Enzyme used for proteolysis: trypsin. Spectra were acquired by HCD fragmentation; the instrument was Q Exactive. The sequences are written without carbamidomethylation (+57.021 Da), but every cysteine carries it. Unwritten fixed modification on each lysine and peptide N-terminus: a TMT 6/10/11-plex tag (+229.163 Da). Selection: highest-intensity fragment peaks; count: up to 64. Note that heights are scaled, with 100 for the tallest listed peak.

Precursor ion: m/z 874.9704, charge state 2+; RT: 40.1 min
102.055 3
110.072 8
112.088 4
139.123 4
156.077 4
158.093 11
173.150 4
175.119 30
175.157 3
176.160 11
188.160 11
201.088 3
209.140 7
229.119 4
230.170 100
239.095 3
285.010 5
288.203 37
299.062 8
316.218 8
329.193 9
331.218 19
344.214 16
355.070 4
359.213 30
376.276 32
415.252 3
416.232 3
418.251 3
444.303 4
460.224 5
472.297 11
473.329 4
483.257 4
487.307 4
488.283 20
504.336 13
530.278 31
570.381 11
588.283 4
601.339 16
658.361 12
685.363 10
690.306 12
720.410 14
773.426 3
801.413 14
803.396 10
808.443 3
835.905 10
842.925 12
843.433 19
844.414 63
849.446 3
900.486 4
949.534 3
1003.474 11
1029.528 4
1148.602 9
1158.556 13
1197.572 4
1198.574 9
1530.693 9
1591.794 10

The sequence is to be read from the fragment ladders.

The precursor appears at m/z 874.9704 with charge 2+; its neutral mass is 1747.926 Da.

y series read C-terminus first; origin at water plus a proton (19.018):
y1 376.276: +357.258 = K(+229.16)
y2 504.336: +128.060 = Q
y4 720.410: +216.074 = a gap consistent with D + T, or E + S
y5 849.446: +129.036 = E
y 1148.602: +299.156 = a gap consistent with L/I + W
From: last y ion; to: whole peptide (MH+); difference: 600.33 = a gap that this step does not resolve

b fragments, read from the N-terminus, starting with one proton (1.007):
b1 359.213: +358.206 = E with the terminal +229.16
b2 472.297: +113.084 = L/I
b3 601.339: +129.042 = E
b4 658.361: +57.022 = G
b5 801.413: +143.052 = E(+14.02)
b6 900.486: +99.073 = V
b7 1029.528: +129.042 = E

These singly charged ions give only part of the sequence: ELEGE[Methyl]VE{216.074}QK. Read L as L or I.

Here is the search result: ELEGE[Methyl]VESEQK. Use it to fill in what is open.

The gap of 216.074 is SE, calculated 216.075.
Whole peptide: calculated 1747.925 Da, measured 1747.926.

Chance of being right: 90%
Explained peaks:
| m/z | ion |
|---|---|
| 376.276 | y1 |
| 504.336 | y2 |
| 720.410 | y4 |
| 849.446 | y5 |
| 1148.602 | y8 |
| 359.213 | b1 |
| 472.297 | b2 |
| 601.339 | b3 |
| 658.361 | b4 |
| 801.413 | b5 |
| 900.486 | b6 |
| 1029.528 | b7 |
| 487.307 | y2-NH3 |
| 331.218 | a1 |
| 444.303 | a2 |
| 773.426 | a5 |
| 102.055 | E immonium |
| 230.170 | cleaved tag |